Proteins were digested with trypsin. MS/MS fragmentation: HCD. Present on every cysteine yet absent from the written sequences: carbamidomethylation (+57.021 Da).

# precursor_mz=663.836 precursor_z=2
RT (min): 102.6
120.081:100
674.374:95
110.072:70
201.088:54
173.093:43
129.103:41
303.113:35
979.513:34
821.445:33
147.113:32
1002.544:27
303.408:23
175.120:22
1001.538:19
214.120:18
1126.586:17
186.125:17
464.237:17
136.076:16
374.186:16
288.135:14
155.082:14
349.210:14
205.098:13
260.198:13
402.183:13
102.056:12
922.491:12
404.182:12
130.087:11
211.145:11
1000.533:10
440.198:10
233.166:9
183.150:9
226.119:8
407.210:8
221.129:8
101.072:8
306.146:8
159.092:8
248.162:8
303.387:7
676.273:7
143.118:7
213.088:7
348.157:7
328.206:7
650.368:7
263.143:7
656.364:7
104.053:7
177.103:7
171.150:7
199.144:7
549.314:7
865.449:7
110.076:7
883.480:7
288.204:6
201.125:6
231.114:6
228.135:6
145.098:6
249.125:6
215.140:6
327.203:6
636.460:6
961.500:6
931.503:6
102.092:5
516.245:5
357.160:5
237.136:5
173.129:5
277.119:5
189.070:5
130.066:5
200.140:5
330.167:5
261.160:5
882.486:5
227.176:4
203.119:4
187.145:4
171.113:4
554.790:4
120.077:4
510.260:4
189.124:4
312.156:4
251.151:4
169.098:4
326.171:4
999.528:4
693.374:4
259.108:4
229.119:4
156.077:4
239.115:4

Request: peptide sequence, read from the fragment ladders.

The precursor's neutral mass is 1325.657 Da, given m/z 663.836 and charge 2+.

y ions read from the C-terminal end; the starting point is water plus a proton (19.018):
y1 147.113: +128.095 = K
y2 248.162: +101.049 = T
y3 349.210: +101.048 = T
y4 464.237: +115.027 = D
y6 674.374: +210.137 = perhaps L/I + P (order unknown)
y7 821.445: +147.071 = F
y8 922.491: +101.046 = T
y9 979.513: +57.022 = G
y10 1126.586: +147.073 = F
What remains between the final y ion and the whole peptide (MH+)? 200.08 = perhaps A + E (order unknown)

b series from the N-terminal end, starting value H+ (1.007):
b2 201.088: +200.081 = perhaps A + E (order unknown)
b3 348.157: +147.069 = F

Combined: {200.081}FGTF{210.137}DTTK. These steps give only the mass of each gap.

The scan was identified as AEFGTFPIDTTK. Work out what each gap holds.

200.081 Da is AE, whose residues add up to 200.080.
210.137 Da is PI, whose residues add up to 210.137.
Peptide mass: 1325.650 Da (calculated).

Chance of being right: 99%
Fragment matches: 147.113 -> y1, 248.162 -> y2, 349.210 -> y3, 464.237 -> y4, 674.374 -> y6, 821.445 -> y7, 922.491 -> y8, 979.513 -> y9, 1126.586 -> y10, 201.088 -> b2, 348.157 -> b3, 129.103 -> y1-H2O, 130.087 -> y1-NH3, 656.364 -> y6-H2O, 961.500 -> y9-H2O, 554.790 -> y10-H2O(2+), 173.093 -> a2, 288.135 -> internal FGT-H2O, 306.146 -> internal FGT, 312.156 -> internal IDT-H2O, 326.171 -> internal PID, 330.167 -> internal IDT, 102.056 -> imm(E), 120.081 -> imm(F)